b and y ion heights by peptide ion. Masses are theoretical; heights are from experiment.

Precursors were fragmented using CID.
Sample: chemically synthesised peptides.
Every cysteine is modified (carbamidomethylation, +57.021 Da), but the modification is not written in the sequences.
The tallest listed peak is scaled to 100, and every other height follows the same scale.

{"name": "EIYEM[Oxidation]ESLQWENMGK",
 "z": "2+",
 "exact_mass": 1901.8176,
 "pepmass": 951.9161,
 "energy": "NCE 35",
 "ions": [[335.175, 8, "y3+"], [406.197, 5, "b3+"], [446.703, 1, "y7++"], [449.218, 25, "y4+"], [503.245, 2, "y8++"], [535.240, 4, "b4+"], [578.260, 38, "y5+"], [682.275, 8, "b5+"], [684.800, 6, "y11++"], [749.321, 11, "y12++"], [764.340, 100, "y6+"], [811.318, 13, "b6+"], [830.853, 63, "y13++"], [887.395, 22, "y14++"], [892.398, 78, "y7+"], [898.350, 17, "b7+"], [1005.482, 26, "y8+"], [1011.434, 23, "b8+"], [1092.514, 49, "y9+"], [1139.493, 40, "b9+"], [1221.557, 35, "y10+"], [1325.572, 24, "b10+"], [1368.592, 26, "y11+"], [1454.614, 18, "b11+"], [1497.635, 13, "y12+"], [1568.657, 6, "b12+"], [1660.698, 6, "y13+"], [1699.698, 21, "b13+"], [1756.719, 3, "b14+"]]}

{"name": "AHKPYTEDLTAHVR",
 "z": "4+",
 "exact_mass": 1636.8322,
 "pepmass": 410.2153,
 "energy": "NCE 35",
 "ions": [[175.119, 14, "y1+"], [199.776, 2, "b5+++"], [206.127, 29, "y3++"], [209.103, 36, "b2+"], [232.810, 2, "y6+++"], [241.645, 16, "y4++"], [274.187, 33, "y2+"], [292.169, 14, "y5++"], [299.161, 5, "b5++"], [337.198, 3, "b3+"], [347.849, 6, "y9+++"], [348.711, 56, "y6++"], [349.685, 6, "b6++"], [386.193, 6, "b10+++"], [411.246, 2, "y3+"], [434.554, 8, "y11+++"], [455.558, 11, "b12+++"], [470.746, 29, "y8++"], [471.719, 100, "b8++"], [477.253, 83, "y12+++"], [482.283, 41, "y4+"], [521.270, 25, "y9++"], [522.939, 27, "y13+++"], [528.261, 22, "b9++"], [578.785, 14, "b10++"], [583.331, 21, "y5+"], [597.314, 5, "b5+"], [602.801, 3, "y10++"], [614.304, 8, "b11++"], [651.328, 16, "y11++"], [696.415, 2, "y6+"], [698.362, 2, "b6+"], [811.442, 3, "y7+"]]}

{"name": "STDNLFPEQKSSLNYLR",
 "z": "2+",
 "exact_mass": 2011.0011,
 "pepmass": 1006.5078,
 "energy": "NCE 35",
 "ions": [[418.157, 1, "b4+"], [451.266, 3, "y3+"], [531.241, 5, "b5+"], [565.309, 3, "y4+"], [667.857, 9, "y11++"], [678.393, 6, "y5+"], [741.391, 12, "y12++"], [765.425, 5, "y6+"], [797.933, 3, "y13++"], [852.457, 15, "y7+"], [854.954, 24, "y14++"], [904.405, 1, "b8+"], [912.468, 5, "y15++"], [980.552, 9, "y8+"], [1108.611, 10, "y9+"], [1160.558, 2, "b10+"], [1237.654, 3, "y10+"], [1247.590, 1, "b11+"], [1334.706, 100, "y11+"], [1447.706, 2, "b13+"], [1481.775, 16, "y12+"], [1561.749, 1, "b14+"]]}

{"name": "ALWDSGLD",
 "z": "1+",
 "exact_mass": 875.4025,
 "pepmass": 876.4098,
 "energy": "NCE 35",
 "ions": [[371.208, 2, "b3+"], [391.182, 2, "y4+"], [486.235, 9, "b4+"], [506.209, 6, "y5+"], [573.267, 10, "b5+"], [630.288, 21, "b6+"], [692.289, 22, "y6+"], [743.372, 100, "b7+"]]}

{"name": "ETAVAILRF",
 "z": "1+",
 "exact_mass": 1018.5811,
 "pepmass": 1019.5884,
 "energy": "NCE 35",
 "ions": [[401.203, 5, "b4+"], [435.271, 5, "y3+"], [472.240, 7, "b5+"], [548.355, 4, "y4+"], [585.324, 16, "b6+"], [619.393, 2, "y5+"], [698.408, 9, "b7+"], [789.498, 4, "y7+"], [854.509, 89, "b8+"], [890.546, 100, "y8+"]]}

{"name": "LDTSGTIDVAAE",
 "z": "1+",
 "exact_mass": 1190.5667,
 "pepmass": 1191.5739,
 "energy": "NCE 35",
 "ions": [[474.219, 4, "b5+"], [575.267, 8, "b6+"], [617.314, 7, "y6+"], [688.351, 23, "b7+"], [718.362, 3, "y7+"], [775.383, 8, "y8+"], [803.378, 28, "b8+"], [862.415, 8, "y9+"], [902.447, 98, "b9+"], [963.463, 11, "y10+"], [973.484, 97, "b10+"], [1044.521, 100, "b11+"], [1078.490, 2, "y11+"]]}

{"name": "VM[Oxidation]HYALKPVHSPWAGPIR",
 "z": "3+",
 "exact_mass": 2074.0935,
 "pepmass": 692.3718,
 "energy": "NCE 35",
 "ions": [[221.642, 7, "y4++"], [247.111, 5, "b2+"], [274.120, 2, "b4++"], [288.203, 16, "y2+"], [350.200, 5, "y6++"], [384.170, 11, "b3+"], [385.256, 7, "y3+"], [398.727, 14, "y7++"], [430.228, 16, "b7++"], [442.277, 23, "y4+"], [510.772, 20, "y9++"], [513.314, 16, "y5+"], [528.289, 9, "b9++"], [547.233, 18, "b4+"], [560.307, 5, "y10++"], [596.818, 34, "b10++"], [608.833, 36, "y11++"], [618.270, 14, "b5+"], [640.334, 80, "b11++"], [672.880, 41, "y12++"], [699.394, 7, "y6+"], [729.422, 20, "y13++"], [731.354, 23, "b6+"], [764.941, 66, "y14++"], [781.900, 7, "b13++"], [796.446, 89, "y7+"], [817.419, 14, "b14++"], [846.473, 70, "y15++"], [859.449, 14, "b7+"], [883.478, 48, "y8+"], [915.002, 100, "y16++"], [950.998, 11, "b17++"], [956.502, 5, "b8+"], [988.520, 5, "y17++"], [1020.537, 7, "y9+"], [1055.571, 5, "b9+"], [1192.630, 5, "b10+"], [1216.659, 11, "y11+"], [1279.662, 5, "b11+"]]}

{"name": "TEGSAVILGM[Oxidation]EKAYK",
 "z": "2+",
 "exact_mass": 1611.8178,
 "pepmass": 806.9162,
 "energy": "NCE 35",
 "ions": [[288.119, 4, "b3+"], [310.176, 11, "y2+"], [375.151, 5, "b4+"], [381.213, 19, "y3+"], [421.707, 1, "y7++"], [446.188, 8, "b5+"], [478.250, 2, "y8++"], [509.308, 24, "y4+"], [534.792, 2, "y9++"], [545.257, 20, "b6+"], [584.326, 2, "y10++"], [616.813, 3, "b12++"], [619.844, 5, "y11++"], [638.351, 14, "y5+"], [652.332, 8, "b13++"], [658.341, 21, "b7+"], [663.360, 14, "y12++"], [691.871, 80, "y13++"], [733.863, 5, "b14++"], [756.392, 7, "y14++"], [771.425, 44, "b8+"], [785.386, 41, "y6+"], [828.446, 4, "b9+"], [842.408, 100, "y7+"], [955.492, 73, "y8+"], [975.482, 12, "b10+"], [1068.576, 76, "y9+"], [1104.524, 13, "b11+"], [1167.644, 28, "y10+"], [1232.619, 9, "b12+"], [1238.681, 9, "y11+"], [1303.656, 18, "b13+"], [1325.713, 2, "y12+"], [1382.735, 28, "y13+"], [1466.720, 25, "b14+"]]}

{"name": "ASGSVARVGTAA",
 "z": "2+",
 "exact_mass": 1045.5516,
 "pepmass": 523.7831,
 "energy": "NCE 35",
 "ions": [[159.076, 3, "b2+"], [161.092, 5, "y2+"], [262.140, 8, "y3+"], [303.130, 8, "b4+"], [319.161, 13, "y4+"], [372.722, 3, "y8++"], [402.198, 24, "b5+"], [416.238, 3, "y9++"], [418.230, 29, "y5+"], [443.741, 19, "b10++"], [444.749, 21, "y10++"], [473.235, 10, "b6+"], [479.259, 61, "b11++"], [488.265, 11, "y11++"], [574.331, 26, "y6+"], [629.337, 26, "b7+"], [645.368, 100, "y7+"], [728.405, 39, "b8+"], [744.436, 23, "y8+"], [785.426, 23, "b9+"], [831.468, 5, "y9+"], [886.474, 26, "b10+"], [888.490, 13, "y10+"]]}

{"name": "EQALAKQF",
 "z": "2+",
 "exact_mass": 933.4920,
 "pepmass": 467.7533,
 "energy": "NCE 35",
 "ions": [[166.086, 18, "y1+"], [258.108, 6, "b2+"], [294.145, 8, "y2+"], [329.146, 4, "b3+"], [339.203, 3, "y6++"], [385.214, 11, "b7++"], [403.232, 1, "y7++"], [422.240, 100, "y3+"], [442.230, 4, "b4+"], [493.277, 57, "y4+"], [513.267, 5, "b5+"], [606.361, 15, "y5+"], [641.362, 6, "b6+"], [677.398, 22, "y6+"], [769.420, 9, "b7+"]]}

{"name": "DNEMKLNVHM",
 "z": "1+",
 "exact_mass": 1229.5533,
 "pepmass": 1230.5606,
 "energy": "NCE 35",
 "ions": [[359.120, 2, "b3+"], [490.160, 5, "b4+"], [500.229, 4, "y4+"], [613.313, 13, "y5+"], [618.255, 3, "b5+"], [731.339, 21, "b6+"], [741.408, 11, "y6+"], [845.382, 16, "b7+"], [872.448, 15, "y7+"], [944.451, 55, "b8+"], [1001.491, 4, "y8+"], [1081.510, 100, "b9+"], [1115.534, 51, "y9+"]]}

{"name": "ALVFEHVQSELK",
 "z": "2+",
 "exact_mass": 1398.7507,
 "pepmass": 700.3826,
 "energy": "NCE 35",
 "ions": [[260.197, 16, "y2+"], [284.197, 9, "b3+"], [389.239, 2, "y3+"], [420.732, 13, "y7++"], [431.265, 3, "b4+"], [476.271, 25, "y4+"], [485.254, 6, "y8++"], [558.788, 66, "y9++"], [560.308, 6, "b5+"], [570.788, 2, "b10++"], [604.330, 28, "y5+"], [608.322, 100, "y10++"], [627.330, 1, "b11++"], [664.864, 12, "y11++"], [703.398, 6, "y6+"], [796.435, 30, "b7+"], [840.457, 85, "y7+"], [924.494, 24, "b8+"], [969.500, 55, "y8+"], [1011.526, 6, "b9+"], [1116.568, 65, "y9+"], [1140.568, 34, "b10+"], [1215.637, 17, "y10+"], [1253.652, 20, "b11+"]]}

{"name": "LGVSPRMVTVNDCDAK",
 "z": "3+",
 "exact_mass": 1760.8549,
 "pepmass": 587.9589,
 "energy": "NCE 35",
 "ions": [[171.113, 1, "b2+"], [218.150, 4, "y2+"], [270.181, 6, "b3+"], [333.177, 1, "y3+"], [357.213, 5, "b4+"], [361.642, 2, "y6++"], [371.207, 2, "b7++"], [411.177, 3, "y7++"], [420.742, 6, "b8++"], [454.266, 1, "b5+"], [461.700, 10, "y8++"], [471.265, 6, "b9++"], [493.208, 4, "y4+"], [520.800, 8, "b10++"], [576.755, 10, "y10++"], [577.821, 8, "b11++"], [608.234, 4, "y5+"], [610.367, 1, "b6+"], [635.335, 4, "b12++"], [654.805, 2, "y11++"], [703.332, 45, "y12++"], [715.350, 1, "b13++"], [722.277, 32, "y6+"], [741.408, 5, "b7+"], [746.848, 100, "y13++"], [772.863, 13, "b14++"], [796.382, 52, "y14++"], [808.382, 2, "b15++"], [821.346, 7, "y7+"], [824.893, 54, "y15++"], [840.476, 5, "b8+"], [922.393, 7, "y8+"], [941.524, 8, "b9+"], [1040.592, 2, "b10+"]]}

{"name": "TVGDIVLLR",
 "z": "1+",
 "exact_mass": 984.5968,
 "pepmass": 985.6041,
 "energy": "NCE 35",
 "ions": [[373.172, 2, "b4+"], [401.287, 2, "y3+"], [486.256, 3, "b5+"], [500.355, 2, "y4+"], [585.324, 3, "b6+"], [613.440, 100, "y5+"], [698.408, 2, "b7+"], [728.466, 1, "y6+"], [785.488, 2, "y7+"], [884.556, 1, "y8+"]]}